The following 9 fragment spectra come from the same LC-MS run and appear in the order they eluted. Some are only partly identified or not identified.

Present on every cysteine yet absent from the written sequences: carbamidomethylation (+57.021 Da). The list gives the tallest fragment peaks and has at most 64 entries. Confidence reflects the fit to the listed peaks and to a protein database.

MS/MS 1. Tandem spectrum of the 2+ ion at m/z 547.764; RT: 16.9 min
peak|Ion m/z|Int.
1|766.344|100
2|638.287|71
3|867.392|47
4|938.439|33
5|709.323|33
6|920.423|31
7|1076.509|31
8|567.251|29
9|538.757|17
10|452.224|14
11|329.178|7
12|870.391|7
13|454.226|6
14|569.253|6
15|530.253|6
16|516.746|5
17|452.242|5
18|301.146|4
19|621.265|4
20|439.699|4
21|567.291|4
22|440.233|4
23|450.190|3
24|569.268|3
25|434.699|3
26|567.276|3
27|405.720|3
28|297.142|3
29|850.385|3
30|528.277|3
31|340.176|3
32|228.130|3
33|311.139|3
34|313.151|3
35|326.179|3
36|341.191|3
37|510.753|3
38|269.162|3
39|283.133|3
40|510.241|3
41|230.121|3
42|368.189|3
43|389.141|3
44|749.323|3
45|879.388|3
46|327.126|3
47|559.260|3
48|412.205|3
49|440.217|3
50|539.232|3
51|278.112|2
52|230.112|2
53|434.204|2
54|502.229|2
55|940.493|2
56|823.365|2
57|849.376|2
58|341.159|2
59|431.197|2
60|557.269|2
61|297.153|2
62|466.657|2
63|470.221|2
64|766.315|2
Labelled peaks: 452.224 is y4, 567.251 is y5, 638.287 is y6, 709.323 is y7, 766.344 is y8, 867.392 is y9, 434.204 is y9++, 938.439 is y10, 329.178 is b4, 528.277 is b7, 621.265 is y6-NH3, 311.139 is y6-NH3++, 749.323 is y8-NH3, 849.376 is y9-H2O, 510.241 is y11-H2O++, 368.189 is b5-H2O, 538.757 is prec-H2O++, 230.112 is internal-ATG, 278.112 is internal-GYG
Candidate: GVATGAADGYGR, 99%

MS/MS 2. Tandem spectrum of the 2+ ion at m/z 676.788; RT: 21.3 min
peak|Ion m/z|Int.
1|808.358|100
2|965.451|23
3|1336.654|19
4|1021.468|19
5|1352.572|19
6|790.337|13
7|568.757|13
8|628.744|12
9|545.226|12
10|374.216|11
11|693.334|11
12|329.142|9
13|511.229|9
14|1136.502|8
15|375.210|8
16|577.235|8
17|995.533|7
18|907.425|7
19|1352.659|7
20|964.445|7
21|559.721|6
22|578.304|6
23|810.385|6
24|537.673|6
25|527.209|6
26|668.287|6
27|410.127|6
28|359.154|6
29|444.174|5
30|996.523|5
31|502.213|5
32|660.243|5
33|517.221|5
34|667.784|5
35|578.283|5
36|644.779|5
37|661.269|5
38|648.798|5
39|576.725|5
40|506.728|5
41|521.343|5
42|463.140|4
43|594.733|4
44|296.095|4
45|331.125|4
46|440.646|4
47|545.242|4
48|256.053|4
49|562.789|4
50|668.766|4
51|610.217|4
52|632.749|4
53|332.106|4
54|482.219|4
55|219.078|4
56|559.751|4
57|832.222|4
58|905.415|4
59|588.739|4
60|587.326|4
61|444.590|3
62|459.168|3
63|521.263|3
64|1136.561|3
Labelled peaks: 374.216 is y3, 578.304 is y5, 693.334 is y6, 808.358 is y7, 907.425 is y8, 964.445 is y9, 1021.468 is y10, 511.229 is y10++, 1136.502 is y11, 568.757 is y11++, 332.106 is b3, 545.226 is b6, 660.243 is b7, 790.337 is y7-H2O, 559.751 is y11-H2O++, 527.209 is b6-H2O, 667.784 is prec-H2O++, 668.287 is prec-NH3++, 1352.572 is prec, 329.142 is internal-DGGV, 331.125 is internal-TDGG
Candidate: DTDGGVDDGFAQR, 99%

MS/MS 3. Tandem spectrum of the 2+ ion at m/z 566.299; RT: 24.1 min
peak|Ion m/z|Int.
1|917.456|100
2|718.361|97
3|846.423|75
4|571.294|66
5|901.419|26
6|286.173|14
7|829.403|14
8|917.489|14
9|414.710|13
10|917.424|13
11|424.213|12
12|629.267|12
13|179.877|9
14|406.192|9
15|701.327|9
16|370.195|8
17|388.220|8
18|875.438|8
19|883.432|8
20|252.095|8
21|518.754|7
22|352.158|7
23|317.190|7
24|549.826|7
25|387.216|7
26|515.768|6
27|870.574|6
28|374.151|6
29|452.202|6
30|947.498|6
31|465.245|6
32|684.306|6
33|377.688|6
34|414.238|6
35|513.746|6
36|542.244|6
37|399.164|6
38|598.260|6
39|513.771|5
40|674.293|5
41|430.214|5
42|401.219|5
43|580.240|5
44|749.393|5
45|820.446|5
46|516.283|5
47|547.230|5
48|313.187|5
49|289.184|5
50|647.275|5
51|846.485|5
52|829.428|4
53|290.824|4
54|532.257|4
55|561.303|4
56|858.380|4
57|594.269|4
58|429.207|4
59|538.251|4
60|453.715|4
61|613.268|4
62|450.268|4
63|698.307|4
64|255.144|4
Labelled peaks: 571.294 is y5, 718.361 is y6, 846.423 is y7, 917.456 is y8, 515.768 is y9++, 286.173 is b3, 414.238 is b4, 561.303 is b5, 255.144 is y2-NH3, 701.327 is y6-NH3, 829.403 is y7-NH3, 313.187 is internal-LAQ
Candidate: TLAQFNANPR, 99%

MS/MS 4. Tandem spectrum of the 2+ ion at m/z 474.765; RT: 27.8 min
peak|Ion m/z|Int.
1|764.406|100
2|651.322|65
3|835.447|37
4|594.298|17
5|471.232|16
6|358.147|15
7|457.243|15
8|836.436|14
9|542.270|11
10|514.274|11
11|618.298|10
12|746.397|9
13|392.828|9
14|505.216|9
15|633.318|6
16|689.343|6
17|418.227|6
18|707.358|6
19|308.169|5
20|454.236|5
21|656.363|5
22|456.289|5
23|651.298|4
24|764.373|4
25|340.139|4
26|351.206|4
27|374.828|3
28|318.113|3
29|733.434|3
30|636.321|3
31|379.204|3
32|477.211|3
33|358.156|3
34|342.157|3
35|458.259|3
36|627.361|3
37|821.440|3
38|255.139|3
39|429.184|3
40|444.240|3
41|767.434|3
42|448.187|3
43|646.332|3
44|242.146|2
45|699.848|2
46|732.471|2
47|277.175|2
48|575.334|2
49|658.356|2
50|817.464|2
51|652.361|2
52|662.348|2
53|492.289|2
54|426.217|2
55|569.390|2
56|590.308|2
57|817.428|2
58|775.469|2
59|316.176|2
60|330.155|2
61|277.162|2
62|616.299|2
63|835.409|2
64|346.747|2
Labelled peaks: 457.243 is y3, 594.298 is y4, 651.322 is y5, 764.406 is y6, 835.447 is y7, 418.227 is y7++, 492.289 is b5, 308.169 is internal-IGH, 358.147 is internal-GHY, 471.232 is internal-IGHY, 505.216 is internal-GHYF
Candidate: LAIGHYFK, 99%

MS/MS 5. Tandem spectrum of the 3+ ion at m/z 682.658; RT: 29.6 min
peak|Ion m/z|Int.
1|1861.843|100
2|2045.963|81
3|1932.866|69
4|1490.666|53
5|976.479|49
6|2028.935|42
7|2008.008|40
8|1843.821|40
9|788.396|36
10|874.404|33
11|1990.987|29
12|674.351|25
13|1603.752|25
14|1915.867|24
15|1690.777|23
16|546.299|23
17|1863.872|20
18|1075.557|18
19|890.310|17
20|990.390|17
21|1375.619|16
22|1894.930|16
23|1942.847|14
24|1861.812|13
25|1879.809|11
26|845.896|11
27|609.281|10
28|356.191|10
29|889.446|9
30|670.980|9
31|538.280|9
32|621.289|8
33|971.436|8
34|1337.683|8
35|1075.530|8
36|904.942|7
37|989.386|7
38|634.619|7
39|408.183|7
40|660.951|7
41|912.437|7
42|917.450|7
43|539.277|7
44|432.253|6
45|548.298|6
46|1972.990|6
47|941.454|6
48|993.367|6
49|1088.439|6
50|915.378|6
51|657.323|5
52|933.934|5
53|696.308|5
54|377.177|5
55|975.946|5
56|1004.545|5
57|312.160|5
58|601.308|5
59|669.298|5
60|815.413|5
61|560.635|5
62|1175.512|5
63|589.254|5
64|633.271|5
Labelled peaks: 432.253 is y4, 546.299 is y5, 674.351 is y6, 788.396 is y7, 889.446 is y8, 976.479 is y9, 1075.557 is y10, 538.280 is y10++, 1337.683 is y12, 1490.666 is y13, 1603.752 is y14, 1690.777 is y15, 845.896 is y15++, 874.404 is y16++, 1861.843 is y17, 621.289 is y17+++, 1932.866 is y18, 356.191 is b4, 971.436 is b9, 657.323 is y6-NH3, 1843.821 is y17-H2O, 1915.867 is y18-NH3, 539.277 is b6-NH3, 2045.963 is prec
Candidate: LANGSIDYVVSTNQNVASR and a potassium ion in place of a proton (+37.956 Da), position not fixed by the fragments, 90%

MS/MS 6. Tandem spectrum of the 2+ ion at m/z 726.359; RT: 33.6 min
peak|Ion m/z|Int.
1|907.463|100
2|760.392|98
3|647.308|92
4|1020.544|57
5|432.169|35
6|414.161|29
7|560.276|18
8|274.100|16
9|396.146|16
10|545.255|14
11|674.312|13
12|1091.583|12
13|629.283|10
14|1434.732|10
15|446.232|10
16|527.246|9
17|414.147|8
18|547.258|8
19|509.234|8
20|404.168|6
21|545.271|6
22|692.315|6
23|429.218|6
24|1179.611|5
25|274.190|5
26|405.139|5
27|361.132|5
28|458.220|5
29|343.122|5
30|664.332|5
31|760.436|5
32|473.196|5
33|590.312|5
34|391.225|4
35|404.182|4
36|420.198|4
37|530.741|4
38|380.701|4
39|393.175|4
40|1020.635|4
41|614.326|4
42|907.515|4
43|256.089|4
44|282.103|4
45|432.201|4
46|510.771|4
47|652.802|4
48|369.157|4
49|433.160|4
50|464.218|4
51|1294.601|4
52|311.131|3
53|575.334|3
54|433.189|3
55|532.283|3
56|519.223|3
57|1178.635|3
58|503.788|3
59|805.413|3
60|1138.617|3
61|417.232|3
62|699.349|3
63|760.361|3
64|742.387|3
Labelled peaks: 274.190 is y2, 446.232 is y4, 560.276 is y5, 647.308 is y6, 760.392 is y7, 380.701 is y7++, 907.463 is y8, 1020.544 is y9, 510.771 is y9++, 1091.583 is y10, 1178.635 is y11, 274.100 is b3, 361.132 is b4, 432.169 is b5, 545.255 is b6, 692.315 is b7, 805.413 is b8, 742.387 is y7-H2O, 256.089 is b3-H2O, 343.122 is b4-H2O, 414.161 is b5-H2O, 527.246 is b6-H2O, 674.312 is b7-H2O, 664.332 is a7
Candidate: SADSALFLSNGDVR, 99%

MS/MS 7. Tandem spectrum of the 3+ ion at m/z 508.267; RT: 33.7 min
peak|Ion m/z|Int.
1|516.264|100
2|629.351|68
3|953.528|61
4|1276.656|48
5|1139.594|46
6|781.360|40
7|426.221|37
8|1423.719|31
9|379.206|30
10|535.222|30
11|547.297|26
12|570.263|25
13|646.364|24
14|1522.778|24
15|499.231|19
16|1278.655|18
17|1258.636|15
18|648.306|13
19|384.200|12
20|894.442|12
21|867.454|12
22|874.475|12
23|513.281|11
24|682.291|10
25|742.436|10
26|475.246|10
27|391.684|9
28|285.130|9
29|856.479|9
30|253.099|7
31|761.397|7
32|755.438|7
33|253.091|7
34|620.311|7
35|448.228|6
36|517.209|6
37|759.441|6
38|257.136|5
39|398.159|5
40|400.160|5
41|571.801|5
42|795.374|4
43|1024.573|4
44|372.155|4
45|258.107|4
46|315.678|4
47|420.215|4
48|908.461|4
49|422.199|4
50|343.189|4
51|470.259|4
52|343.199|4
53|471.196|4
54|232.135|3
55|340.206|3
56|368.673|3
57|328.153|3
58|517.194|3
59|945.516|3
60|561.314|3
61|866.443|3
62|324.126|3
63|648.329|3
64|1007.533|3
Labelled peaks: 379.206 is y3, 516.264 is y4, 629.351 is y5, 742.436 is y6, 856.479 is y7, 953.528 is y8, 1024.573 is y9, 1139.594 is y10, 1276.656 is y11, 426.221 is y11+++, 1423.719 is y12, 475.246 is y12+++, 384.200 is b3, 499.231 is b4, 570.263 is b5, 781.360 is b7, 894.442 is b8, 1007.533 is b9, 1258.636 is y11-H2O, 1522.778 is prec, 253.091 is internal-HD, 400.160 is internal-FHD, 471.196 is internal-FHDA
Candidate: VFHDAPNILHFGR, 99%

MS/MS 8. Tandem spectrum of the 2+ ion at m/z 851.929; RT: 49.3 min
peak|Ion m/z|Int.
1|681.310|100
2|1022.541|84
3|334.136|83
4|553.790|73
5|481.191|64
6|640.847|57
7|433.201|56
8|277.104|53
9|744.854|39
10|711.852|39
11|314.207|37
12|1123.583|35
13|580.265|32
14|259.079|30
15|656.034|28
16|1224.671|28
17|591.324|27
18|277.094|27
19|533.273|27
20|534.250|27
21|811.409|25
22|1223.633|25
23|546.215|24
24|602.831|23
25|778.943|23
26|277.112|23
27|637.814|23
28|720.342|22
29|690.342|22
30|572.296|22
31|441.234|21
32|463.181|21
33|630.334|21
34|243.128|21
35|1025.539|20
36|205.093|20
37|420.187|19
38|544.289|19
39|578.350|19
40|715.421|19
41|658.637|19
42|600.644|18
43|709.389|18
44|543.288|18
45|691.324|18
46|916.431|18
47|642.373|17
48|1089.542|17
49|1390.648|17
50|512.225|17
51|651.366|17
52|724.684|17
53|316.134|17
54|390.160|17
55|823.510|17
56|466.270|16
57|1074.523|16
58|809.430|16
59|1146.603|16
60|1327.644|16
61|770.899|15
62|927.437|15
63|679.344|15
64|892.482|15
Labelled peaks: 277.104 is y2, 481.191 is y4, 580.265 is y5, 681.310 is y6, 744.854 is y14++, 314.207 is b3, 630.334 is b6, 1022.541 is b10, 1123.583 is b11, 463.181 is y4-H2O, 553.790 is b11-NH3++, 602.831 is b12-H2O++
Candidate: TLVANMVHGVTVGFEE, 55%

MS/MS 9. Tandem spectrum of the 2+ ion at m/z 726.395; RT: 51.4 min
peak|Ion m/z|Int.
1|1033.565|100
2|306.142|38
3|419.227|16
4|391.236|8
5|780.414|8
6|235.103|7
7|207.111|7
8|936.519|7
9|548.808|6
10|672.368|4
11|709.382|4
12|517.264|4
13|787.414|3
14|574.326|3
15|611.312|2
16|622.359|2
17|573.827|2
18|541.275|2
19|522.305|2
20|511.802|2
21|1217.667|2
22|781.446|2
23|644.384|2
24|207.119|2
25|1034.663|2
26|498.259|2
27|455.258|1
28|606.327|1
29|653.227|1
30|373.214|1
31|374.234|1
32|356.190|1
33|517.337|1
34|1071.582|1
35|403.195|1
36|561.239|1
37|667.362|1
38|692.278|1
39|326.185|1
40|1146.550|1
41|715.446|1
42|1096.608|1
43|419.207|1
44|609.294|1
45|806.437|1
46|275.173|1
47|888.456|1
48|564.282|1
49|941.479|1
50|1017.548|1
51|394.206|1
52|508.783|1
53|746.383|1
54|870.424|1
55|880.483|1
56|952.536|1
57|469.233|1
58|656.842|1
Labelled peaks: 374.234 is y3, 622.359 is y5, 709.382 is y6, 780.414 is y7, 936.519 is y9, 1033.565 is y10, 573.827 is y11++, 1217.667 is y12, 235.103 is b2, 306.142 is b3, 419.227 is b4, 672.368 is b7, 508.783 is y10-NH3++, 498.259 is b5-H2O, 207.111 is a2, 574.326 is y11++ 13C
Candidate: SFAIPGVASTFNLK, 99%

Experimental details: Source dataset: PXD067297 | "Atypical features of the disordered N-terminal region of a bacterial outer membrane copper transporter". Origin (species): Caulobacter vibrioides NA1000. Sample conditions: strain: NA1000; medium: PYE. Peptides were produced with trypsin as the protease. Spectra from timsTOF Pro.